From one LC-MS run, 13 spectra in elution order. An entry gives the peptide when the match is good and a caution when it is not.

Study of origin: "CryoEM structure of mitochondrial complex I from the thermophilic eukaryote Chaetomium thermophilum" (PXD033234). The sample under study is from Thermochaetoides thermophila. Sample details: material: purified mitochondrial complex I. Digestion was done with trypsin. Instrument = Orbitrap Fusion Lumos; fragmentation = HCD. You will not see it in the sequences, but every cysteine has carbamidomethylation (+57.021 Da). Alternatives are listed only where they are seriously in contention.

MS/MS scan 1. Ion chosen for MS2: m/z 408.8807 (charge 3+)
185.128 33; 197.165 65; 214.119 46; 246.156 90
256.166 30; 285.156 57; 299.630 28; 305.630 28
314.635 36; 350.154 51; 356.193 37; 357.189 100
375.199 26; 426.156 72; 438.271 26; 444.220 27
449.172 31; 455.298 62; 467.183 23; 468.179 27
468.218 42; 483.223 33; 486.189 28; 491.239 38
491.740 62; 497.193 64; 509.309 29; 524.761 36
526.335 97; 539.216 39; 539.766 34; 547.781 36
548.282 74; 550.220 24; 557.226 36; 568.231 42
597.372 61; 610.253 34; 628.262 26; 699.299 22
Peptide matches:
1. KLAAAAAAASEAR + an aluminium ion in place of three protons (+23.958 Da) (site open): 90%
Observed mass: 1223.620 Da
Annotation: internal-LA at 185.128 | internal-AAA at 214.119 | y2+ at 246.156 | internal-LAA at 256.166 | internal-AAAA at 285.156 | y6-H2O++ at 305.630 | y6++ at 314.635 | y7++ at 350.154 | b5-NH3+ at 438.271 | b5+ at 455.298 | y4-H2O+ at 468.179 | y11-H2O++ at 483.223 | y4+ at 486.189 | b6-NH3+ at 509.309 | b6+ at 526.335 | y5-H2O+ at 539.216 | y12-H2O++ at 539.766 | y5+ at 557.226 | b7+ at 597.372 | y6-H2O+ at 610.253 | y6+ at 628.262 | y7+ at 699.299

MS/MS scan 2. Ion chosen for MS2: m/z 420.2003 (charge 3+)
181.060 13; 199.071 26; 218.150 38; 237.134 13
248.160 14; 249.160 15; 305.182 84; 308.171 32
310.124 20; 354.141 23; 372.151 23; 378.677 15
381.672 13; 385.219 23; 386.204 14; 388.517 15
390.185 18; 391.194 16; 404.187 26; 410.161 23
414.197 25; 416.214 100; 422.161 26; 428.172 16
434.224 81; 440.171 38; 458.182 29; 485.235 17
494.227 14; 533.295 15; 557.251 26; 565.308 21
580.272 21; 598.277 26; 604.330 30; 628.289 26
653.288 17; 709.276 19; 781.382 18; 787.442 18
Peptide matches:
1. QSSSIQAVESAK plus an aluminium ion in place of three protons (+23.958 Da), site not determined: 90%
Observed mass: 1257.579 Da
Annotation: b2-NH3+ at 199.071 | y2+ at 218.150 | y3+ at 305.182 | b4-H2O+ at 372.151 | y7++ at 378.677 | parent-H2O+++ at 414.197 | internal-SSIQ at 416.214 | y4-H2O+ at 440.171 | y4+ at 458.182 | b5-H2O+ at 485.235 | y5+ at 557.251 | y6+ at 628.289

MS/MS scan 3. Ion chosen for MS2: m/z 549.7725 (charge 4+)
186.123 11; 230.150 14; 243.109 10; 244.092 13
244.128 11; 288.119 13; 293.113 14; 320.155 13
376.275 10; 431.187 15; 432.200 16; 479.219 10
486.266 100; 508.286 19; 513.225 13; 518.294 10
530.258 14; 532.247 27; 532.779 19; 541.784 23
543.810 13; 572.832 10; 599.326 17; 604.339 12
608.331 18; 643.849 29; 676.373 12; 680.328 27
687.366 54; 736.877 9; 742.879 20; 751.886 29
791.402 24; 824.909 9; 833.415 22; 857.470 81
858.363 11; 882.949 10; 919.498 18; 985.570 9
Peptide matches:
1. TSN(+0.98)QVYESAETKPLEGEGKK: 50%
2. TSNQVYESAETKPLEGEGKK isolated at M+1: 25%
3. TSNQ(+0.98)VYESAETKPLEGEGKK: 15%
Either deamidation, or the instrument picked a heavier isotope.
Observed mass: 2195.061 Da
Annotation for the first candidate: internal-GK at 186.123 | internal-TK at 230.150 | internal-N(+0.98)Q at 244.092 | internal-ESA at 288.119 | internal-YE at 293.113 | b5-H2O+ at 513.225 | y5+ at 518.294 | y10++ at 543.810 | y11-H2O++ at 599.326 | y11++ at 608.331 | y12++ at 643.849 | y13++ at 687.366 | y14-H2O++ at 742.879 | y14++ at 751.886 | y15-NH3++ at 824.909 | y15++ at 833.415 | y8+ at 857.470 | y16++ at 882.949 | y9+ at 985.570

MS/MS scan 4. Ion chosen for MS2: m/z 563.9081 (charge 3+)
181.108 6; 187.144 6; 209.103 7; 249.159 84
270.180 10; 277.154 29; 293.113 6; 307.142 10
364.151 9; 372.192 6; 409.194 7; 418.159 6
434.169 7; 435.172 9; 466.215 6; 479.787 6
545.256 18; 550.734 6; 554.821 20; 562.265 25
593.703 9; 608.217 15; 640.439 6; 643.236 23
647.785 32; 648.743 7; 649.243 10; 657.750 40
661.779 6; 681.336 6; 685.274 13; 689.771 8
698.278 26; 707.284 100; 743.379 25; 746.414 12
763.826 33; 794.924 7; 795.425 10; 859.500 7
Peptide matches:
1. YLVVNADEGEPGTCK + a calcium ion in place of two protons (+37.947 Da) (site open): 40%
Observed mass: 1688.702 Da
Annotation: a2+ at 249.159 | b2+ at 277.154 | y2+ at 307.142 | y5+ at 562.265 | y11++ at 608.217 | y12-H2O++ at 648.743 | y12-NH3++ at 649.243 | y12++ at 657.750 | y13-H2O++ at 698.278 | y13++ at 707.284 | y14++ at 763.826

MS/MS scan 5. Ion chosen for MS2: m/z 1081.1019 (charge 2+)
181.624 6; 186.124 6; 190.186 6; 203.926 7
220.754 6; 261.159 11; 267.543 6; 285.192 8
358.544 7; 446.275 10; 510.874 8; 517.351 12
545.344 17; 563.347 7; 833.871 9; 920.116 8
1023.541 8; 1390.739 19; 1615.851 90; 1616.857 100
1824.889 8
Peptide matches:
1. GKFLVPGAPTGLTGLGTHPSPR isolated at M+1: 60%
Observed mass: 2160.189 Da (M+1 peak)
Annotation: b2+ at 186.124 | b4+ at 446.275 | a5+ at 517.351 | b5+ at 545.344 | y14+ at 1390.739 | y17+ at 1615.851 | y17+ iso1 at 1616.857

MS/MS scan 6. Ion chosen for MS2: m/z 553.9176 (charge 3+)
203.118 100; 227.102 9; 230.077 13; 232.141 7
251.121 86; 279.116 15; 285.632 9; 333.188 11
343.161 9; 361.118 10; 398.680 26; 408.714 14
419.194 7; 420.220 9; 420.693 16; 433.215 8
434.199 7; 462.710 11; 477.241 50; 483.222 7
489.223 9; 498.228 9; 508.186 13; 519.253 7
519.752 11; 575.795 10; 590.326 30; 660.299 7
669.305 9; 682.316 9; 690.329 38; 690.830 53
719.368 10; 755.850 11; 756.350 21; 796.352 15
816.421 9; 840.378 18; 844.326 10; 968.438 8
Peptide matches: none found
Observed mass: 1658.731 Da

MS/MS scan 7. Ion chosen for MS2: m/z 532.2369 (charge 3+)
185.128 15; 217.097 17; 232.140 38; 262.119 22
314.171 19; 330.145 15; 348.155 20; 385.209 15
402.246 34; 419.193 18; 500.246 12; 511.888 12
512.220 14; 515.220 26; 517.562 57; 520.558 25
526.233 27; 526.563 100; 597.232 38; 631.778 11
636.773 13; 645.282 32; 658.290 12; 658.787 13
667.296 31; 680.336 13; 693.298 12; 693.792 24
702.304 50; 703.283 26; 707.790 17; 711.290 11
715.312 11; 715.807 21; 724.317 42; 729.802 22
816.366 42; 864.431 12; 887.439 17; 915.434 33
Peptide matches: unassigned
Observed mass: 1593.689 Da

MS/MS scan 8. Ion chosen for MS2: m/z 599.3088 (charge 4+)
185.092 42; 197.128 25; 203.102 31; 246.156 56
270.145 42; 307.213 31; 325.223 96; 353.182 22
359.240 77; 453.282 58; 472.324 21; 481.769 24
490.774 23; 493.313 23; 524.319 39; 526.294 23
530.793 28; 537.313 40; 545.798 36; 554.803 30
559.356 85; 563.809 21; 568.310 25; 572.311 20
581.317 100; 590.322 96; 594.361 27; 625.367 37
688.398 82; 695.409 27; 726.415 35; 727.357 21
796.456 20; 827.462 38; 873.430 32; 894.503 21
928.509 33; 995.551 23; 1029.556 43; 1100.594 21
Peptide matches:
1. KPVPATTTTTAGAVGDDVESILAR with an aluminium ion in place of three protons (+23.958 Da) (unlocalised): 40%
Observed mass: 2393.206 Da
Annotation: internal-TT-H2O at 185.092 | internal-PV at 197.128 | internal-TT at 203.102 | y2+ at 246.156 | internal-PAT at 270.145 | b3-H2O+ at 307.213 | b3+ at 325.223 | y3+ at 359.240 | y4+ at 472.324 | b10-H2O++ at 490.774 | b5+ at 493.313 | b11-H2O++ at 526.294 | b12-H2O++ at 554.803 | y5+ at 559.356 | b12++ at 563.809 | b13-H2O++ at 590.322 | b6+ at 594.361 | y6+ at 688.398 | b7+ at 695.409 | b8+ at 796.456

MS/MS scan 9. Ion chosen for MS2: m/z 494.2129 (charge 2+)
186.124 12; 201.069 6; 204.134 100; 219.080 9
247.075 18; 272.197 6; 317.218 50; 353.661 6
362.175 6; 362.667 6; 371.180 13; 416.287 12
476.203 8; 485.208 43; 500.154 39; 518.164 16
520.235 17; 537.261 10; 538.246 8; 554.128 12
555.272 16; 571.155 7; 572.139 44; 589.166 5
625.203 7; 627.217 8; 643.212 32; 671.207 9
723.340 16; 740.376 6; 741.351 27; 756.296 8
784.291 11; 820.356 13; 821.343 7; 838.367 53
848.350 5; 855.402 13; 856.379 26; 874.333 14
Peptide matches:
1. MDWDVLGK with an aluminium ion in place of three protons (+23.958 Da); the site is not settled: 90%
Observed mass: 986.411 Da
Annotation: y2-H2O+ at 186.124 | y2+ at 204.134 | a2+ at 219.080 | b2+ at 247.075 | y3+ at 317.218 | y6-H2O++ at 362.175 | y6-NH3++ at 362.667 | y6++ at 371.180 | y4+ at 416.287 | parent-H2O++ at 485.208 | y5-H2O+ at 537.261 | y5-NH3+ at 538.246 | b4-H2O+ at 554.128 | y5+ at 555.272 | b4+ at 572.139 | a5+ at 643.212 | b5+ at 671.207 | y6-H2O+ at 723.340 | y6+ at 741.351 | a6+ at 756.296 | b6+ at 784.291 | y7-H2O+ at 838.367 | y7+ at 856.379

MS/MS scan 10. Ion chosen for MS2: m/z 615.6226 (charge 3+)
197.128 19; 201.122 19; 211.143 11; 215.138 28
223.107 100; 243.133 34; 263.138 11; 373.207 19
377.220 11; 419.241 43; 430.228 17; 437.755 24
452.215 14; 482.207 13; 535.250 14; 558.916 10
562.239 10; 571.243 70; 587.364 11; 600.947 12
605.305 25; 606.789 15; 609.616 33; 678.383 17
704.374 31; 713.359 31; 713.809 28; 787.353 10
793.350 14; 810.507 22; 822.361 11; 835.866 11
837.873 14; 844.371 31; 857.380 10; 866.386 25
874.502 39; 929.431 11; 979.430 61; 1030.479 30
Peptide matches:
1. IGTAYTGPAGVDVADLMR, carrying a calcium ion in place of two protons (+37.947 Da) at an undetermined site: 40%
Observed mass: 1843.846 Da
Annotation: y3+ at 419.241 | y16+++ at 558.916 | y5+ at 605.305 | parent-H2O+++ at 609.616 | y6+ at 704.374 | y15++ at 787.353 | y16++ at 837.873 | y17-H2O++ at 857.380 | y17++ at 866.386

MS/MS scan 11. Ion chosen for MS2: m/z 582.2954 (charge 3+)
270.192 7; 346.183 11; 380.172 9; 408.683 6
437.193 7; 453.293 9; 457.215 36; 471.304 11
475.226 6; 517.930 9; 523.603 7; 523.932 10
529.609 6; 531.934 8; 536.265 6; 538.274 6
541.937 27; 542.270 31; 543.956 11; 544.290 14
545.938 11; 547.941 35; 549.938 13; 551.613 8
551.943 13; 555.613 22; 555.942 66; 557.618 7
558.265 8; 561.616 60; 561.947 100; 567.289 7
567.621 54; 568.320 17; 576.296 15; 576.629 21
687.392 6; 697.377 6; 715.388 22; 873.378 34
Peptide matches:
1. RLPSNFITGFLEGRN + an aluminium ion in place of three protons (+23.958 Da) (site open): 40%
Observed mass: 1743.864 Da
Annotation: b2+ at 270.192 | y3+ at 346.183 | y6++ at 380.172 | y7++ at 408.683 | b5+ at 568.320 | parent-H2O+++ at 576.296 | parent-H2O+++ iso1 at 576.629 | a6+ at 687.392 | b6-H2O+ at 697.377 | b6+ at 715.388

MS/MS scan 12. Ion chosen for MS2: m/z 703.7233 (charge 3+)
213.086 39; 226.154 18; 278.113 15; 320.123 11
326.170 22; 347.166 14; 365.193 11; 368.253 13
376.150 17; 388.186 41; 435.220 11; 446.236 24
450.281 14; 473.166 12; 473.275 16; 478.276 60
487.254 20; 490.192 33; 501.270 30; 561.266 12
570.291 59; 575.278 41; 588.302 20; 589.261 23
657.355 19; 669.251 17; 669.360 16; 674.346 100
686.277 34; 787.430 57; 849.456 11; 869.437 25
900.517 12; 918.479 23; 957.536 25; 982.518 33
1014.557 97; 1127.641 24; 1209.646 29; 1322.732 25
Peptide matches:
1. VKN(+0.98)TVNPDIIGGLIVEVGDR: 55%
2. VKNTVN(+0.98)PDIIGGLIVEVGDR: 40%
The peaks do not settle the modification site.
Observed mass: 2108.148 Da
Annotation for the first candidate: internal-PD at 213.086 | b3-NH3+ at 326.170 | y3+ at 347.166 | b8++ at 435.220 | y4+ at 446.236 | y5+ at 575.278 | b6+ at 657.355 | y6+ at 674.346 | y7+ at 787.430 | b8+ at 869.437 | y8+ at 900.517 | y9+ at 957.536 | b9+ at 982.518 | y10+ at 1014.557 | y11+ at 1127.641 | b12+ at 1209.646 | b13+ at 1322.732

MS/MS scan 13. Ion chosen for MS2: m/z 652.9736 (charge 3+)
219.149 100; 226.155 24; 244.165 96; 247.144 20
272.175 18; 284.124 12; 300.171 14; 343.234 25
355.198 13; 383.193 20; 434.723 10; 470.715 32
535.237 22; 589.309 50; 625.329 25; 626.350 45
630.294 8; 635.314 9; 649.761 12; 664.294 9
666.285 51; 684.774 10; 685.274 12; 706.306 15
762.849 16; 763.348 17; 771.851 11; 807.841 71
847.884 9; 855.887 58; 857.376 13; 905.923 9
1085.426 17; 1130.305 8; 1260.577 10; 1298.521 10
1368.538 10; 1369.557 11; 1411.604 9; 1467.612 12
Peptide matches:
1. FVWLLGADEFDPADVPK + a calcium ion in place of two protons (+37.947 Da) (site open): 40%
Observed mass: 1955.899 Da
Annotation: a2+ at 219.149 | y2-H2O+ at 226.155 | y2+ at 244.165 | b2+ at 247.144 | internal-WL-CO at 272.175 | internal-DPA at 284.124 | internal-WL at 300.171 | y3+ at 343.234 | internal-PADV at 383.193 | y6+ at 626.350 | y12++ at 649.761 | y13++ at 706.306 | y14++ at 762.849 | y14++ iso1 at 763.348 | y15++ at 855.887 | y12+ at 1298.521 | y13+ at 1411.604